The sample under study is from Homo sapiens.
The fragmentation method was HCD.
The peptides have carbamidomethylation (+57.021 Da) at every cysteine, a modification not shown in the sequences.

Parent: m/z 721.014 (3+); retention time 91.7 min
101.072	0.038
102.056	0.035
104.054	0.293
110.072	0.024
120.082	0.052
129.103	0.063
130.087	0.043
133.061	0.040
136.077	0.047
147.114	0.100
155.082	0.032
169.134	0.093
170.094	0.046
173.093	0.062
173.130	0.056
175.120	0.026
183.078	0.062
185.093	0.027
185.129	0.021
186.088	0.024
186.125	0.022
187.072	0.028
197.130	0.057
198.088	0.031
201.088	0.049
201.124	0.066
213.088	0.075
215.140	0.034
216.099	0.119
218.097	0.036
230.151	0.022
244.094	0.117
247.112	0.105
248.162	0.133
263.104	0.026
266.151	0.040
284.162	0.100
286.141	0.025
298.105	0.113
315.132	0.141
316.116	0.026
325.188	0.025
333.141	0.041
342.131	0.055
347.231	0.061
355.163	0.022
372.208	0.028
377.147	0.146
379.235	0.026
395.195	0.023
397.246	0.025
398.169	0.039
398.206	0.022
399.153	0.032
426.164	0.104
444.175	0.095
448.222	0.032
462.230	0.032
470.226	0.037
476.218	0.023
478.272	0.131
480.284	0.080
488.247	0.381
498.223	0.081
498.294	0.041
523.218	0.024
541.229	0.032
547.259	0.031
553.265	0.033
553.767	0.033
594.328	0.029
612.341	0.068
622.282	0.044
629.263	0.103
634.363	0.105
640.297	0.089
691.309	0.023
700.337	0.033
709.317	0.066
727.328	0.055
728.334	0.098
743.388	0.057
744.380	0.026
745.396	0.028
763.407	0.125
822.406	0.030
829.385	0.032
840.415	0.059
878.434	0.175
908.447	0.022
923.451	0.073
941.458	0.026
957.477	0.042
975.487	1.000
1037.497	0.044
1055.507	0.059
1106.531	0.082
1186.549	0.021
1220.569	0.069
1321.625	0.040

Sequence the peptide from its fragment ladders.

The neutral mass is 2160.020 Da for the 3+ precursor at m/z 721.014.

The y series is read from the C-terminus and starts from water plus a proton (19.018):
y1 147.114: +128.096 = K
y2 248.162: +101.048 = T
y3 347.231: +99.069 = V
y4 478.272: +131.041 = M
y 634.363: +156.091 = a gap, perhaps R, or G + V
y 763.407: +129.044 = E
y 878.434: +115.027 = D
y 975.487: +97.053 = P
y 1106.531: +131.044 = M
y 1220.569: +114.038 = N
y 1321.625: +101.056 = T
Last y ion to whole peptide (MH+): 839.40 = a stretch of undetermined residues

b series, read from the N-terminus, beginning at a proton (1.007):
b2 201.088: +200.081 = a gap, perhaps A + E
b3 316.116: +115.028 = D
b4 444.175: +128.059 = Q
b5 541.229: +97.054 = P
b6 640.297: +99.068 = V
b7 727.328: +87.031 = S
b8 840.415: +113.087 = L/I
b9 941.458: +101.043 = T
b10 1055.507: +114.049 = N
b11 1186.549: +131.042 = M

So far the sequence reads (200.081 Da)DQPVSLTNMPDE(156.091 Da)MVTK, with masses in place of the unread parts. I and L are not distinguished.

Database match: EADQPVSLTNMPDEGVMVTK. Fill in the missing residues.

EA accounts for the 200.081 gap (calc. 200.080).
GV accounts for the 156.091 gap (calc. 156.090).
Its calculated mass is 2160.008 Da, and the precursor gives 2160.020.

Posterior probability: 99%
Ions assigned: imm(Q) at 101.072; a1 at 102.056; imm(M) at 104.054; y1-H2O at 129.103; y1-NH3 at 130.087; y1 at 147.114; internal-PV-CO at 169.134; a2 at 173.093; internal-SL-CO at 173.130; b2-H2O at 183.078; internal-PD-CO at 185.093; internal-AD at 187.072; internal-PV at 197.130; internal-TN-H2O at 198.088; b2 at 201.088; internal-SL at 201.124; internal-PD at 213.088; internal-LT at 215.140; internal-TN at 216.099; y2-H2O at 230.151; internal-DQ at 244.094; y2 at 248.162; internal-PVS-H2O at 266.151; internal-PVS at 284.162; internal-EGV at 286.141; b3-H2O at 298.105; internal-ADQ at 315.132; b3 at 316.116; internal-QPV at 325.188; internal-PDE at 342.131; y3 at 347.231; internal-PVSL at 397.246; internal-PDEG at 399.153; b4-H2O at 426.164; b4 at 444.175; y4 at 478.272; y9^2 at 488.247; internal-PDEGV at 498.223; internal-PVSLT at 498.294; b5-H2O at 523.218; b5 at 541.229; y10^2 at 553.767; internal-PVSLTN at 612.341; b6-H2O at 622.282; internal-PDEGVM at 629.263; y6 at 634.363; b6 at 640.297; b7-H2O at 709.317; b7 at 727.328; y7-H2O at 745.396; y7 at 763.407; b8-H2O at 822.406; b8 at 840.415; y8 at 878.434; b9 at 941.458; y9-H2O at 957.477; y9 at 975.487; b10-H2O at 1037.497; b10 at 1055.507; y10 at 1106.531; b11 at 1186.549; y11 at 1220.569; y12 at 1321.625